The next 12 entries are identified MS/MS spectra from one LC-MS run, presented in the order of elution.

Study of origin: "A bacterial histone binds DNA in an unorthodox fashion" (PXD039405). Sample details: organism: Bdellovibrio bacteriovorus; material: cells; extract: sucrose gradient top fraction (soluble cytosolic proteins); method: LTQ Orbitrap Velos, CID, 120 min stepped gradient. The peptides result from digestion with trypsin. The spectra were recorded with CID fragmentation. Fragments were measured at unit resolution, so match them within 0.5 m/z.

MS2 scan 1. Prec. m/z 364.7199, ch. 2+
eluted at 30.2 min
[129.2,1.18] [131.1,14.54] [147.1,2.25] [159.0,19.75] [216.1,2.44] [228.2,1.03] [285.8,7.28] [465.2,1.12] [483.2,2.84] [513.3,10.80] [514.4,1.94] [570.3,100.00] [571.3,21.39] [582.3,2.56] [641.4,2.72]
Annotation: y1 = 147.1; y5 = 513.3; y6 = 570.3; y6^2 = 285.8; y7 = 641.4; b2 = 159.0; b3 = 216.1; b6 = 483.2; b7 = 582.3; y2-18 = 228.2; b6-18 = 465.2; a2 = 131.1; y5+i = 514.4; y6+i = 571.3
Leading candidate: SAGPAVVK
Estimated confidence: very high
Modifications: none; Mass error: +3.3 ppm; Share of listed intensity explained: 99%; Source protein: Small ribosomal subunit protein uS2 (rpsB, Q6MGY6); Location: 273-280; Taxon: Bdellovibrio bacteriovorus; Measured neutral mass: 727.425 Da

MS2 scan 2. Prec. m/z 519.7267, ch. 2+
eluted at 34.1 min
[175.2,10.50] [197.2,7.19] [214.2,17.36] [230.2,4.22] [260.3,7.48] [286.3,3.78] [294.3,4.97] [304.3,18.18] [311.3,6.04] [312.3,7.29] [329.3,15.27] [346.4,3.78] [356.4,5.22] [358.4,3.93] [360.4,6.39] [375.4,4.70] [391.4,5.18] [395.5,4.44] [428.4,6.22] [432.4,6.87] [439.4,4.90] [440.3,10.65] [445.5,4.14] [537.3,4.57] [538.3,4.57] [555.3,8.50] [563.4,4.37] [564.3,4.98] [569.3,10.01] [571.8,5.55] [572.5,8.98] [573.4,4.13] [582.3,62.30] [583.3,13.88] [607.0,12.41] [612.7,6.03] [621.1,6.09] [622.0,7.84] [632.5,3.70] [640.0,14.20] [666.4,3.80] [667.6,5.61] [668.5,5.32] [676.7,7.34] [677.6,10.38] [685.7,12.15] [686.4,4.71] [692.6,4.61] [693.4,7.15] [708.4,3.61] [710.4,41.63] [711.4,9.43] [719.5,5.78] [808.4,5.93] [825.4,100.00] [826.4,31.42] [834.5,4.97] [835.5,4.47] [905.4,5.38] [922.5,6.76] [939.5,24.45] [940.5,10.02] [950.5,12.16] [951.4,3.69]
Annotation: y1 = 175.2; y2 = 304.3; y4 = 582.3; y5 = 710.4; y6 = 825.4; y7 = 939.5; b2 = 214.2; b3 = 329.3; y2-18 = 286.3; y4-18 = 564.3; y5-17 = 693.4; y6-17 = 808.4; y7-17 = 922.5; b2-17 = 197.2; b3-18 = 311.3; b3-17 = 312.3; b4-18 = 439.4; b4-17 = 440.3; b5-17 = 555.3; y4+i = 583.3; y5+i = 711.4; y6+i = 826.4; y7+i = 940.5
Leading candidate: VNDQDYER
Estimated confidence: very high
Modifications: none; Mass error: -2.5 ppm; Share of listed intensity explained: 63%; Measured neutral mass: 1037.439 Da

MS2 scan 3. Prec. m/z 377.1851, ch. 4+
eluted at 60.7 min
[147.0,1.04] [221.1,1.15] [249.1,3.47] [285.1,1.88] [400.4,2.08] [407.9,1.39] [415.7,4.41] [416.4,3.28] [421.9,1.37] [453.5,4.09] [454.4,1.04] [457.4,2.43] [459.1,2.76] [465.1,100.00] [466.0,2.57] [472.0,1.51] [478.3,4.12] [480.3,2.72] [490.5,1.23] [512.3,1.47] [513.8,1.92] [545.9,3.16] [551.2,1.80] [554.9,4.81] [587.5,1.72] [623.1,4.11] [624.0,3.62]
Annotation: y4 = 480.3; y9^2 = 554.9; y11^3 = 465.1; b7^2 = 478.3; y9-18^2 = 545.9
Leading candidate: LFHEYQHAFADK
Estimated confidence: very high
Modifications: none; Mass error: +0.9 ppm; Share of listed intensity explained: 70%; Source protein: Uncharacterized protein (Bd2795, Q6MJI2); Location: 261-272; Taxon: Bdellovibrio bacteriovorus; Measured neutral mass: 1504.711 Da

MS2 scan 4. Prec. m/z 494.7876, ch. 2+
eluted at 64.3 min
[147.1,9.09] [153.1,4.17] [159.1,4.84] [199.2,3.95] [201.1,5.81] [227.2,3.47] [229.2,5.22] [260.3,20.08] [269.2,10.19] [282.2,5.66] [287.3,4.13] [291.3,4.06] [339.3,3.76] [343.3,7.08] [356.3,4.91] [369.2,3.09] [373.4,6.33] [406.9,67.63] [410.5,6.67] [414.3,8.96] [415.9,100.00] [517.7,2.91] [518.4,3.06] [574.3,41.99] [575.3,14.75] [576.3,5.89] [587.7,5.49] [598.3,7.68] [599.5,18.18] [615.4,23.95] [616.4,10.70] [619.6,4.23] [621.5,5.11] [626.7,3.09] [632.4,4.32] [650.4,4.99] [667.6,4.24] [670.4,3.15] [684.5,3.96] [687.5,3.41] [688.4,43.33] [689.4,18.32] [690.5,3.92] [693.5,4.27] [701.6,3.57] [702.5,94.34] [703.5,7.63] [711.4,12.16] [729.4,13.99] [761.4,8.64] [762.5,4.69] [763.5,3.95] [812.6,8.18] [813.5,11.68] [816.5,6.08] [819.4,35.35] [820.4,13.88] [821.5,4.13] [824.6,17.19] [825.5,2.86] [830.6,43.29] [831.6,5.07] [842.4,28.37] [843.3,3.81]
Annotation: y1 = 147.1; y2 = 260.3; y3 = 373.4; y5 = 615.4; y6 = 702.5; y7 = 830.6; y7^2 = 415.9; b2 = 159.1; b3 = 287.3; b6 = 616.4; b7 = 729.4; b8 = 842.4; y6-18 = 684.5; y7-18 = 812.6; y7-17 = 813.5; y7-18^2 = 406.9; b3-18 = 269.2; b6-18 = 598.3; b7-18 = 711.4; b8-18 = 824.6; y6+i = 703.5; y7+i = 831.6; b8+i = 843.3
Leading candidate: GTQSELLIK
Estimated confidence: very high
Modifications: none; Mass error: +0.6 ppm; Share of listed intensity explained: 60%; Source protein: Adenylate kinase (adk, P61115); Location: 14-22; Taxon: Bdellovibrio bacteriovorus; Measured neutral mass: 987.561 Da

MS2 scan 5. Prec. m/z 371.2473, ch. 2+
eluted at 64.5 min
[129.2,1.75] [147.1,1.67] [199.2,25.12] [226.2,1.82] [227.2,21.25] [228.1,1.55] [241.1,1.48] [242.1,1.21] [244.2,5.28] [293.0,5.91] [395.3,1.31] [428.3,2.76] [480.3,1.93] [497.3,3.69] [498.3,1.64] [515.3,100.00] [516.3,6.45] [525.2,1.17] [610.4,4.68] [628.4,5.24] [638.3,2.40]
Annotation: y1 = 147.1; y2 = 244.2; y4 = 428.3; y5 = 515.3; y6 = 628.4; b2 = 227.2; y5-18 = 497.3; y6-18 = 610.4; b5-18 = 480.3; a2 = 199.2; y5+i = 516.3
Leading candidate: LLSAIPK
Estimated confidence: very high
Modifications: none; Mass error: +0.6 ppm; Share of listed intensity explained: 90%; Measured neutral mass: 740.480 Da

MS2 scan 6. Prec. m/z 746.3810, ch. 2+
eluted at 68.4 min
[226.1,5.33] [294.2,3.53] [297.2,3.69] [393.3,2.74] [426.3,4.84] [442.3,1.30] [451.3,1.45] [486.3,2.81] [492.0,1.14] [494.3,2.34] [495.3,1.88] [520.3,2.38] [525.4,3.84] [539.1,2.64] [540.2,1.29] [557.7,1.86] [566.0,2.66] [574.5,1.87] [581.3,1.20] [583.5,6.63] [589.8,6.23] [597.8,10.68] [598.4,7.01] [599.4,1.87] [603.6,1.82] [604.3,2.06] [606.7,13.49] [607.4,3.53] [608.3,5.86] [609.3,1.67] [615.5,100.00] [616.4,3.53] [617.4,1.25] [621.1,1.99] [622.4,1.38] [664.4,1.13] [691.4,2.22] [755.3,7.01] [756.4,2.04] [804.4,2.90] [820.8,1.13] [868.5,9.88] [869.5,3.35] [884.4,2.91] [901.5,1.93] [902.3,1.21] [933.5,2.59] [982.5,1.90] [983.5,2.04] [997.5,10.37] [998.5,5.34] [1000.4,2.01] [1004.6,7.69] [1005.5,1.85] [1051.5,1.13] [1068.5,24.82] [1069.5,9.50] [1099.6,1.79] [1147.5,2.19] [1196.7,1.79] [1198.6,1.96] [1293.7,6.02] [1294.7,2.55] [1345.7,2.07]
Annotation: y2 = 294.2; y3 = 393.3; y4 = 494.3; y5 = 608.3; y6 = 755.3; y7 = 868.5; y8 = 997.5; y9 = 1068.5; y11 = 1293.7; b8 = 884.4; b9 = 998.5; b11 = 1198.6; b12 = 1345.7; y10-18^2 = 589.8; y5+i = 609.3; y6+i = 756.4; y7+i = 869.5; y9+i = 1069.5; y11+i = 1294.7
Leading candidate: VVPQAELM[+15.9949]NTVM[+15.9949]K
Estimated confidence: very high
Modifications: oxidation on M8 and oxidation on M12; Mass error: +0.1 ppm; Share of listed intensity explained: 32%; Measured neutral mass: 1490.747 Da

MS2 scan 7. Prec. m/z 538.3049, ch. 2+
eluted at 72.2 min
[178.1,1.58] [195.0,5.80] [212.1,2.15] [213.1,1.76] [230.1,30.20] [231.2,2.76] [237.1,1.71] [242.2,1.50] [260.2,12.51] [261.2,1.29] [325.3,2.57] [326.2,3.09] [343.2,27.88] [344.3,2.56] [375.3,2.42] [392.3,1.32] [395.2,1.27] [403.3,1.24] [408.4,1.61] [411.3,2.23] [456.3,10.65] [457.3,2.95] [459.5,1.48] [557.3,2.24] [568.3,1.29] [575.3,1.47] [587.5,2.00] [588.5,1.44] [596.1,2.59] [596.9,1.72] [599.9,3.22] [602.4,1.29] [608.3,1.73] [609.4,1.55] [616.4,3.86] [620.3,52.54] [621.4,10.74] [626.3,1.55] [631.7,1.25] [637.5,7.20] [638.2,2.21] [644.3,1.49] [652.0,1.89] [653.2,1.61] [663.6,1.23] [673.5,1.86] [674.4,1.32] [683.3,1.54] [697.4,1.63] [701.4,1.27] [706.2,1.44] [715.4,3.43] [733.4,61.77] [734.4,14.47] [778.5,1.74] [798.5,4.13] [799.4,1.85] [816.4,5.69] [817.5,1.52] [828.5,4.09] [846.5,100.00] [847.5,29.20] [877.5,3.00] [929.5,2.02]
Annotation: y2 = 260.2; y3 = 375.3; y6 = 620.3; y7 = 733.4; y8 = 846.5; b2 = 230.1; b3 = 343.2; b4 = 456.3; b5 = 557.3; b8 = 816.4; b9 = 929.5; y7-18 = 715.4; y8-18 = 828.5; b2-18 = 212.1; b3-18 = 325.3; b3-17 = 326.2; b8-18 = 798.5; a6 = 616.4; b4+i = 457.3; y6+i = 621.4; y7+i = 734.4; b8+i = 817.5; y8+i = 847.5
Leading candidate: TQLLTSGDLK
Estimated confidence: very high
Modifications: none; Mass error: +2.9 ppm; Share of listed intensity explained: 83%; Source protein: D-Ala-D-Ala carboxypeptidase 3 (S13) family (dacB, Q6MIC0); Location: 56-65; Taxon: Bdellovibrio bacteriovorus; Measured neutral mass: 1074.595 Da

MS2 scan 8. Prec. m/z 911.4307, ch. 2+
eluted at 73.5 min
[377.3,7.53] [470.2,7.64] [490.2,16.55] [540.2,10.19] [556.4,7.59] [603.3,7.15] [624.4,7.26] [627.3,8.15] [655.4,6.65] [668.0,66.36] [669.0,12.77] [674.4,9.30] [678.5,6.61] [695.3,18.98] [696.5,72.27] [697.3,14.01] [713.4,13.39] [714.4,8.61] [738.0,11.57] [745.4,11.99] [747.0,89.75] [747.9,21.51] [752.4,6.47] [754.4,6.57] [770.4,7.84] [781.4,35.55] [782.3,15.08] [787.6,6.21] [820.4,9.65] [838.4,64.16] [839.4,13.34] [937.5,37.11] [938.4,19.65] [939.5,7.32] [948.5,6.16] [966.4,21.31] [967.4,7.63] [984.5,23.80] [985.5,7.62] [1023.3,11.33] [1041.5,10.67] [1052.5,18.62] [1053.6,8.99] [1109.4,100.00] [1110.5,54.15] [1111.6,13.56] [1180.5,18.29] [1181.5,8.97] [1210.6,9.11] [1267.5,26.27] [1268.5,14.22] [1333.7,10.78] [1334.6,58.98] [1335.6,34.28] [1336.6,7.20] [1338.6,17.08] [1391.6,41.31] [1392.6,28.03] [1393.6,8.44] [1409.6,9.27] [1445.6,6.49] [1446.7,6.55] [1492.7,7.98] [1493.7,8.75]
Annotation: y3 = 377.3; y4 = 540.2; y5 = 627.3; y7 = 781.4; y8 = 838.4; y9 = 937.5; y10 = 1052.5; y11 = 1109.4; y12 = 1180.5; y14 = 1334.6; y14^2 = 668.0; y15 = 1391.6; y15^2 = 696.5; y16 = 1492.7; y16^2 = 747.0; b8 = 713.4; b9 = 770.4; b11 = 984.5; b12 = 1041.5; b16 = 1445.6; y8-18 = 820.4; y16-18^2 = 738.0; y17-18^2 = 787.6; b5-18 = 470.2; b7-18 = 624.4; b8-18 = 695.3; b9-18 = 752.4; b11-18 = 966.4; y7+i = 782.3; y8+i = 839.4; y9+i = 938.4; b11-18+i = 967.4; b11+i = 985.5; y10+i = 1053.6; y11+i = 1110.5; y12+i = 1181.5; y14+i = 1335.6; y15+i = 1392.6; b16+i = 1446.7; y16+i = 1493.7
Leading candidate: TEVTGPGAGDVGPGSYTEK
Estimated confidence: very high
Modifications: none; Mass error: +2.2 ppm; Share of listed intensity explained: 79%; Source protein: Organic solvent ABC transporter substrate-binding protein (B9G79_03770, A0A1Z3N5J6); Location: 330-348; Taxon: Bdellovibrio bacteriovorus; Measured neutral mass: 1820.847 Da

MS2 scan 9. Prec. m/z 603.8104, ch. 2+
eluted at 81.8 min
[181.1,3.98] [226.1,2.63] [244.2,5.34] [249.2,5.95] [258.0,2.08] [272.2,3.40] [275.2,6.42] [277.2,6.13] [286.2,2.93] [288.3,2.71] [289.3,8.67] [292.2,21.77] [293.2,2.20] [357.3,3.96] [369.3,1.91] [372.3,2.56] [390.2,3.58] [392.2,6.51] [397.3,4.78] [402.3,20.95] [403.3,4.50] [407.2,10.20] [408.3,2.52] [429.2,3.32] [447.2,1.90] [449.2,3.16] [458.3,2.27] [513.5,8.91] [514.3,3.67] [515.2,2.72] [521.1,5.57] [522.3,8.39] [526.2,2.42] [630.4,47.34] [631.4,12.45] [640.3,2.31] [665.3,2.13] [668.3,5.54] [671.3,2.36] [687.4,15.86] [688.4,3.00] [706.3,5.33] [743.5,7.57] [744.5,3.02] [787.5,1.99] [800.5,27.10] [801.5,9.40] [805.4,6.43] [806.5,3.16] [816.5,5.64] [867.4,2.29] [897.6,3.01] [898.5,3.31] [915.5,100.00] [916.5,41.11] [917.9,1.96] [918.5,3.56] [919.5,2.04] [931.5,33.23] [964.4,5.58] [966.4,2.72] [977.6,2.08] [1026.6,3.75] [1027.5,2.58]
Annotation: y2 = 289.3; y3 = 402.3; y5 = 630.4; y6 = 743.5; y6^2 = 372.3; y7 = 800.5; y8 = 915.5; y8^2 = 458.3; y9^2 = 522.3; b2 = 292.2; b3 = 407.2; b6 = 706.3; b7 = 805.4; b8 = 918.5; y2-17 = 272.2; y8-18 = 897.6; y8-17 = 898.5; y9-17 = 1026.6; y9-18^2 = 513.5; b2-17 = 275.2; b3-17 = 390.2; b4-17 = 447.2; b7-18 = 787.5; y3+i = 403.3; b3+i = 408.3; y5+i = 631.4; y6+i = 744.5; y7+i = 801.5; b7+i = 806.5; y8+i = 916.5; b8+i = 919.5; y9-17+i = 1027.5
Leading candidate: YQDGLEVINR
Estimated confidence: very high
Modifications: none; Mass error: +1.8 ppm; Share of listed intensity explained: 71%; Source protein: Adventurous gliding motility protein T (B9G79_14340, A0A1Z3NB13); Location: 246-255; Taxon: Bdellovibrio bacteriovorus; Measured neutral mass: 1205.606 Da

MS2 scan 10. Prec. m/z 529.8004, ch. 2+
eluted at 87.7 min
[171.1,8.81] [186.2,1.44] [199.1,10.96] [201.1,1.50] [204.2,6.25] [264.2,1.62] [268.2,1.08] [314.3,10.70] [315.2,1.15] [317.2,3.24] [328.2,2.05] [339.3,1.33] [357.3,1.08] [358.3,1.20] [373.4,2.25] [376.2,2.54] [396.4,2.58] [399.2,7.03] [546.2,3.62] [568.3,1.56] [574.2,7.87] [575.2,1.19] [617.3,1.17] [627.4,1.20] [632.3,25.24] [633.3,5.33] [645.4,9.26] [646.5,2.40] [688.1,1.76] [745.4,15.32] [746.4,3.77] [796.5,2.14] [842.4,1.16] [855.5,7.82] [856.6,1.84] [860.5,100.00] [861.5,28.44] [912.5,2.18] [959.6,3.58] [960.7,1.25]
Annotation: y2 = 204.2; y3 = 317.2; y6 = 632.3; y7 = 745.4; y7^2 = 373.4; y8 = 860.5; y9 = 959.6; b2 = 199.1; b3 = 314.3; b5 = 574.2; b6 = 645.4; b8 = 855.5; b9 = 912.5; y4-18 = 396.4; a2 = 171.1; a4 = 399.2; a5 = 546.2; b5+i = 575.2; y6+i = 633.3; b6+i = 646.5; y7+i = 746.4; b8+i = 856.6; y8+i = 861.5; y9+i = 960.7
Leading candidate: VVDLM[+15.9949]APLGK
Estimated confidence: very high
Modifications: oxidation on M5; Mass error: +2.0 ppm; Share of listed intensity explained: 92%; Source protein: Transcription termination factor Rho (rho, A0A1Z3NDS0); Location: 305-314; Taxon: Bdellovibrio bacteriovorus; Measured neutral mass: 1057.586 Da

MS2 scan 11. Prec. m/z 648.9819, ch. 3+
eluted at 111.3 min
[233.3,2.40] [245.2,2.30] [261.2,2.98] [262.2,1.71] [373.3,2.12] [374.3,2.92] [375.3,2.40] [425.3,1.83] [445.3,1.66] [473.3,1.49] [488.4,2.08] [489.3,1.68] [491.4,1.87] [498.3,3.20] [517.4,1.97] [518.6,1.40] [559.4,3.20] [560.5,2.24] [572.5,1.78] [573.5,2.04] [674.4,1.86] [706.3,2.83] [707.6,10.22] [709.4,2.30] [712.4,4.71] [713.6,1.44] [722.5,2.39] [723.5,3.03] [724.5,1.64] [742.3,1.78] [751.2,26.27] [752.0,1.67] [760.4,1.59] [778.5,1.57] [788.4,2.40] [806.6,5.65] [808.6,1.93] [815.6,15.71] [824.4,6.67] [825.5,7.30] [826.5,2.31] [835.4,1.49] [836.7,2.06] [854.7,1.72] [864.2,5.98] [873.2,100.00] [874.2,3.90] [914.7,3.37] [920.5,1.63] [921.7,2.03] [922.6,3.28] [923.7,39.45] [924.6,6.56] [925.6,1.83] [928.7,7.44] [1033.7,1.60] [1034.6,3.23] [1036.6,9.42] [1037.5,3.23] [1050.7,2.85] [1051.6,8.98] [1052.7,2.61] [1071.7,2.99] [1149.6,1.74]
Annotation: y4 = 498.3; y6 = 712.4; y7 = 825.5; y9 = 1071.7; y12^2 = 707.6; y13^2 = 751.2; y14^2 = 815.6; y15^2 = 873.2; y16^2 = 923.7; y6+i = 713.6; y7+i = 826.5
Leading candidate: VTDESENVFVLVDEGHR
Estimated confidence: very high
Modifications: none; Mass error: +0.7 ppm; Share of listed intensity explained: 58%; Source protein: Type I restriction enzyme endonuclease subunit (hsdR, Q6MH63); Location: 432-448; Taxon: Bdellovibrio bacteriovorus; Measured neutral mass: 1943.924 Da

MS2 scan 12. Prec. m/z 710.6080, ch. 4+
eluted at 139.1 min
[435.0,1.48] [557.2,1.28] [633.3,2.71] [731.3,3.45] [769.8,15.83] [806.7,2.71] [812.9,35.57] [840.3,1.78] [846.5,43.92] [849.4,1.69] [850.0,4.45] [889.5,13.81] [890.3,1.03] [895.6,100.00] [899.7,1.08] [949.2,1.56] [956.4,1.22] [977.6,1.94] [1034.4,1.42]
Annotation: y16^3 = 633.3; y18^3 = 731.3; y19^3 = 769.8; y20^3 = 812.9; y21^3 = 846.5; y22^3 = 895.6; y22-18^3 or y22-17^3 = 889.5
Leading candidate: GVFTEDFFGELLRDETDLVVHSWK
Estimated confidence: high
Modifications: none; Mass error: +5.8 ppm; Share of listed intensity explained: 91%; Source protein: Hydroxymethylbilane synthase (B9G79_02245, A0A1Z3N4S7); Location: 57-80; Taxon: Bdellovibrio bacteriovorus; Measured neutral mass: 2838.403 Da